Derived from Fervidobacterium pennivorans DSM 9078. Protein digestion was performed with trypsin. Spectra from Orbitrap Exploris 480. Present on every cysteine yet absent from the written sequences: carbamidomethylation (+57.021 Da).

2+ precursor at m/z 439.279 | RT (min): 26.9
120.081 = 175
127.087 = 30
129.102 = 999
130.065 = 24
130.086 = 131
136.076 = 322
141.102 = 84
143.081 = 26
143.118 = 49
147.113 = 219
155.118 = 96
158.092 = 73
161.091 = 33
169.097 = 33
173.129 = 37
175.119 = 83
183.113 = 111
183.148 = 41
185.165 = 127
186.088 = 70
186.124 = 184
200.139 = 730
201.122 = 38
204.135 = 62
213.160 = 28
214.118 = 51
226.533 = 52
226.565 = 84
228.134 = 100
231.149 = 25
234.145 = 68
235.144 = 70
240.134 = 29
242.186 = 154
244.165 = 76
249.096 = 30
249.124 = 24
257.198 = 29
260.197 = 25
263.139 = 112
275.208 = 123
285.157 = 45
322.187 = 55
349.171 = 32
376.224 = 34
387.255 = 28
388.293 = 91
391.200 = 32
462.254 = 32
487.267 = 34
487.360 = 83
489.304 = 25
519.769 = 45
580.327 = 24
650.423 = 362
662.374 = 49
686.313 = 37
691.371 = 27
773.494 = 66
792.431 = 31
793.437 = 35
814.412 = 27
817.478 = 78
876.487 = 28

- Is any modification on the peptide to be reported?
  No.

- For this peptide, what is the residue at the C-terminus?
  K, lysine.

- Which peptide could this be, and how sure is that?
  NIYVLKK
Confidence: near certain, 98%
Close rivals: none found

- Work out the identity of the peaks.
  129.102 = y1-H2O+; 130.086 = y1-NH3+; 136.076 = Imm-Y; 147.113 = y1+; 200.139 = a2+; 228.134 = b2+; 257.198 = y2-H2O+; 275.208 = y2+; 376.224 = internal IYV; 388.293 = y3+; 391.200 = b3+; 487.360 = y4+; 489.304 = internal IYVL; 650.423 = y5+